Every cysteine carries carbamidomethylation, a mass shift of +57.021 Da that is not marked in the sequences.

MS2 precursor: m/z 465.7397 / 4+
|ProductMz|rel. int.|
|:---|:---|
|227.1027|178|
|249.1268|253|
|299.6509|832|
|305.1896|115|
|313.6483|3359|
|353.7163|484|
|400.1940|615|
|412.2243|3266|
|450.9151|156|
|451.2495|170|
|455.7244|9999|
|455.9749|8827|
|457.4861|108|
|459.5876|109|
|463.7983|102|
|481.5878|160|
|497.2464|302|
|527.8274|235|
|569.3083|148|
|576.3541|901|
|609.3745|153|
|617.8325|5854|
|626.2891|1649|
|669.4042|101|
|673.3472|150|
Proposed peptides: {"ARGDPEPAIHWISPEGK": 0.90}
Mods: none
Theoretical neutral mass: 1858.9326 Da
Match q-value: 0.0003
Protein: Leucine-rich repeat and fibronectin type-III domain-containing protein 5 (Lrfn5, Q8BXA0)
Location: 310-326
Organism: Mus musculus
Annotation: PE internal = 227.10, b5^2 = 249.13, b6^2 = 313.65, b4 = 400.19, y11^3 = 412.22, b5 = 497.25, y10^2 = 569.31, y11^2 = 617.83, b6 = 626.29, y12-H2O^2 = 673.35

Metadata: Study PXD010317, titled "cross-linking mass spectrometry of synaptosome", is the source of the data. Organism of origin: Mus musculus. Synaptosomes/microsomes isolated by sucrose-gradient centrifugation, cross-linked with 1 mM DSSO, reduced, alkylated, Lys-C/trypsin digested, SCX fractionated; C18 reversed-phase LC on Orbitrap with CID-MS2-MS3-ETD-MS2 acquisition. Recorded for this sample: run type: fraction series; strain: C57BL/6; material: hippocampus; extract: synaptosome fraction; treatment: DSSO cross-linking; fraction: SCX fraction 19. The proteins were cleaved with trypsin. Mass spectrometer LTQ Orbitrap Elite, fragmentation CID.